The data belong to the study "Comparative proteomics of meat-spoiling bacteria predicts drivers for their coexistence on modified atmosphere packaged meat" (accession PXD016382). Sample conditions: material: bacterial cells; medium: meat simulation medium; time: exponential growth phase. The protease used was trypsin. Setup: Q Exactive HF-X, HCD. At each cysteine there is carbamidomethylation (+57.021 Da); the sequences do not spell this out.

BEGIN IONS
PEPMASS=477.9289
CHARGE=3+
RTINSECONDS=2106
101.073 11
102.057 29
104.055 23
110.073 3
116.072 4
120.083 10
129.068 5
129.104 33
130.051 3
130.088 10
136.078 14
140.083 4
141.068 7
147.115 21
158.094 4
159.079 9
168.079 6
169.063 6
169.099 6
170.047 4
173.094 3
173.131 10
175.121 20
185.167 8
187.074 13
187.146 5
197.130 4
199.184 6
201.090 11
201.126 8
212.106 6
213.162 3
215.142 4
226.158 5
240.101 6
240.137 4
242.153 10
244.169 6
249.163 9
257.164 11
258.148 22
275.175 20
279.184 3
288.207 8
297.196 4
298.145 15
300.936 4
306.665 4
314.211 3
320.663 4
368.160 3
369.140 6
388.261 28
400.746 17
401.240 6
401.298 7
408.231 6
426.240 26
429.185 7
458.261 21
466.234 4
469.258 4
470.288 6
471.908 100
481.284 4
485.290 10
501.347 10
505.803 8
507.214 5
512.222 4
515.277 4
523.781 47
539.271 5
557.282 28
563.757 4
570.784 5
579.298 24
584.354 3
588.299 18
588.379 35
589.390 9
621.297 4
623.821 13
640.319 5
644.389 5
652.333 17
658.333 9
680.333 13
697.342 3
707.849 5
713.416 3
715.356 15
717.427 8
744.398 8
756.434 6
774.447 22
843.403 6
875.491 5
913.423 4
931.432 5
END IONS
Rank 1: KPAEMTGESLIQK (0.99)
Calculated monoisotopic mass: 1430.7439 Da
Precursor error: +14.6 ppm
Species: Carnobacterium divergens
Neutral mass: 1430.765 Da
Order taken from the database: K1-P2
Labelled peaks:
- 588.379: y5
- 129.104: y1-18
- 102.057: imm. E
- 388.261: y3
- 557.282: b5
- 426.240: b4
- 104.055: imm. M
- 258.148: y2-17
- 774.447: y7
- 147.115: y1
- 275.175: y2
- 715.356: b7
- 298.145: int. PAE
- 257.164: y2-18
- 101.073: imm. Q
- 130.088: y1-17
- 501.347: y4
- 658.333: b6
- 717.427: y6
- 429.185: int. PAEM
- 756.434: y7-18
- 408.231: b4-18
- 539.271: b5-18
- 226.158: b2
- 875.491: y8
- 931.432: b9
- 640.319: b6-18
- 913.423: b9-18
- 320.663: b6-18^2+
- 297.196: b3
- 279.184: b3-18
- 314.211: int. SLI
- 697.342: b7-18